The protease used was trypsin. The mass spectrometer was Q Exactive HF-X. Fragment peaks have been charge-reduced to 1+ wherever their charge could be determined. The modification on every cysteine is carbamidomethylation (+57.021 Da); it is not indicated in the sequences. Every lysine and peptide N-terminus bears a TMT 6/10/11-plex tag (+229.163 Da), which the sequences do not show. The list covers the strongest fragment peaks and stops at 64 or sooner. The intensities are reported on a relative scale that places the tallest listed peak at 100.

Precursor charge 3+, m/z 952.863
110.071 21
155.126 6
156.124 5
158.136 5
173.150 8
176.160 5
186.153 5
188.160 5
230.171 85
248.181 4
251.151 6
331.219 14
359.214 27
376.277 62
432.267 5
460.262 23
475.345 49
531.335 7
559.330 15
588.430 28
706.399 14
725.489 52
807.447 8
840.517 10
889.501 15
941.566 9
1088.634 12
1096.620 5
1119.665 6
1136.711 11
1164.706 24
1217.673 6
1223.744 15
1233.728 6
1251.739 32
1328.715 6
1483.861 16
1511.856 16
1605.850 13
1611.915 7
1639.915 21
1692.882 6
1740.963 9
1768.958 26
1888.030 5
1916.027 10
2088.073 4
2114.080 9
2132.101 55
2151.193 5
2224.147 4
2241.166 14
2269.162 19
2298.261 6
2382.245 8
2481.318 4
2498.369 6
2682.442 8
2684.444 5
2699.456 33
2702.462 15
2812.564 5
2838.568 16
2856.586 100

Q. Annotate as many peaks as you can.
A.
| m/z | ion |
|---|---|
| 376.277 | y1 |
| 475.345 | y2 |
| 588.430 | y3 |
| 725.489 | y4 |
| 840.517 | y5 |
| 941.566 | y6 |
| 1088.634 | y7 |
| 1217.673 | y8 |
| 1605.850 | y11 |
| 1692.882 | y12 |
| 2151.193 | y14 |
| 2298.261 | y15 |
| 2498.369 | y17 |
| 359.214 | b1 |
| 460.262 | b2 |
| 559.330 | b3 |
| 706.399 | b4 |
| 807.447 | b5 |
| 1164.706 | b6 |
| 1251.739 | b7 |
| 1511.856 | b9 |
| 1639.915 | b10 |
| 1768.958 | b11 |
| 1916.027 | b12 |
| 2132.101 | b14 |
| 2269.162 | b15 |
| 2382.245 | b16 |
| 2481.318 | b17 |
| 1328.715 | y9-NH3 |
| 1233.728 | b7-H2O |
| 2114.080 | b14-H2O |
| 331.219 | a1 |
| 432.267 | a2 |
| 531.335 | a3 |
| 1136.711 | a6 |
| 1223.744 | a7 |
| 1483.861 | a9 |
| 1611.915 | a10 |
| 1740.963 | a11 |
| 1888.030 | a12 |
| 2241.166 | a15 |
| 2856.586 | parent |
| 251.151 | HL internal |
| 110.071 | Imm-H |
| 230.171 | intact tag |

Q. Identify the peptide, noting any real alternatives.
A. ETVFTKSPYQEFTDHLVK (0.99)

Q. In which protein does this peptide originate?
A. Small ribosomal subunit protein uS5 (RPS2, P15880), residues 258 to 275.